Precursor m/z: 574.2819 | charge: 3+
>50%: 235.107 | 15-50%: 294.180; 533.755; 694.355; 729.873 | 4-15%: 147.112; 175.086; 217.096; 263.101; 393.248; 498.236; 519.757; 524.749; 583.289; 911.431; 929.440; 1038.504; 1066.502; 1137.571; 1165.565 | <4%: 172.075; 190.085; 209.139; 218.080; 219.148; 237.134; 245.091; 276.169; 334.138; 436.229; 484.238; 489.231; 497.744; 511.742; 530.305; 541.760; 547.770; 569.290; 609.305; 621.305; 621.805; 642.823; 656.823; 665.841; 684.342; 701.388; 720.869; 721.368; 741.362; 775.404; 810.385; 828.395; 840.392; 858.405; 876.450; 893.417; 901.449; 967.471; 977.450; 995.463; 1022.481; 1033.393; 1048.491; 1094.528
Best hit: DFAGIH[Carbamidomethyl]FTGSTHVFK (confidence 0.70)
Precursor neutral mass: 1719.824 Da
Fragment matches: {"a2": 235.11, "y13++": 729.87, "y2": 294.18, "y12++": 694.36, "b2": 263.10, "y1": 147.11, "y3": 393.25, "y2-H2O": 276.17, "y7": 775.40, "y10++": 609.31, "y11++": 665.84, "internal-HV": 237.13, "b2-H2O": 245.09, "y4": 530.31, "internal-AGIH[Carbamidomethyl]": 436.23, "y13-H2O++ iso1": 721.37, "y13-H2O++": 720.87, "b3": 334.14, "y8": 876.45, "internal-HV-CO": 209.14}

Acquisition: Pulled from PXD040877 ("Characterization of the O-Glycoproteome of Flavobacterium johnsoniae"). Taxon: Flavobacterium johnsoniae UW101. Recorded for this sample: strain: UW101; material: soluble fraction; extract: SDS-PAGE gel bands, trypsin digest. For digestion, trypsin was used. Instrument for these spectra: Orbitrap Fusion Lumos.